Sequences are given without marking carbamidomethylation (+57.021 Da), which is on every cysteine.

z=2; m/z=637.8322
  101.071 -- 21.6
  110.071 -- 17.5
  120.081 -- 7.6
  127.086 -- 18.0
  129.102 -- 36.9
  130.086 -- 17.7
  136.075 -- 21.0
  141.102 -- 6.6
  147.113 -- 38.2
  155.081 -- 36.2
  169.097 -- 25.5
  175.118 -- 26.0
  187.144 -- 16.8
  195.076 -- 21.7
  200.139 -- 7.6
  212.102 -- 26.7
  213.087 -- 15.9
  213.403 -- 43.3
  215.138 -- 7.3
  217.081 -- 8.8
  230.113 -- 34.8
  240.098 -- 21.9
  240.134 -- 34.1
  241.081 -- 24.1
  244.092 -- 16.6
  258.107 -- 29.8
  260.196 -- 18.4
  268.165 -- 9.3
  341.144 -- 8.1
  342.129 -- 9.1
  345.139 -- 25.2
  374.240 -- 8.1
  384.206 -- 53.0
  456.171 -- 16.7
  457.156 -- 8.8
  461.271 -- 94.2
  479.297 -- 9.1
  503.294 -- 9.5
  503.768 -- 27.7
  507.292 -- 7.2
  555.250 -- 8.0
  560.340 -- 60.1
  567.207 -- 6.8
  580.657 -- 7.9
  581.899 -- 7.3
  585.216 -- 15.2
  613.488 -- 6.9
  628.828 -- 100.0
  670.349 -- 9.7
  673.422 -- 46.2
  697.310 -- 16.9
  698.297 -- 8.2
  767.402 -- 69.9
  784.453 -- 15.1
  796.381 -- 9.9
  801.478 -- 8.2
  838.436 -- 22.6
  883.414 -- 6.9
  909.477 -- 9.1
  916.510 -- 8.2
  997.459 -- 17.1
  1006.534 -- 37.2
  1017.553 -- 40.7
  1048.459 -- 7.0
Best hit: QETDQLVSNLK - 99%
Mods: none; Calculated monoisotopic mass: 1273.6514 Da; Backbone bonds with an ion: 9 of 10; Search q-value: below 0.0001; Protein's organism: Mus musculus
Identified fragments: 147.113 y1, 260.196 y2, 374.240 y3, 461.271 y4, 560.340 y5, 673.422 y6, 801.478 y7, 916.510 y8, 1017.553 y9, 258.107 b2, 129.102 y1-H2O, 130.086 y1-NH3, 784.453 y7-NH3, 240.098 b2-H2O, 241.081 b2-NH3, 341.144 b3-H2O, 342.129 b3-NH3, 456.171 b4-H2O, 457.156 b4-NH3, 585.216 b5-NH3, 697.310 b6-H2O, 698.297 b6-NH3, 796.381 b7-H2O, 883.414 b8-H2O, 997.459 b9-H2O, 101.071 a1, 230.113 a2, 628.828 parent-H2O++, 217.081 internal TD, 244.092 internal DQ, 345.139 internal TDQ
Probable co-eluting peptide: GPLPAAPPTAPER (2+, m/z 637.35): 155.081 b2, 175.118 y1, 268.165 b3, 507.292 b6, 670.349 y6, 767.402 y7, 838.436 y8, 909.477 y9, 1006.534 y10

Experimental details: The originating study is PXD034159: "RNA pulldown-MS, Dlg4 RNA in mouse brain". Source organism: Mus musculus. Experimental condition: material: brain lysate; extract: RNA pulldown eluate (biotin elution). Cleavage enzyme: trypsin. Mass spectrometer used: Q Exactive HF.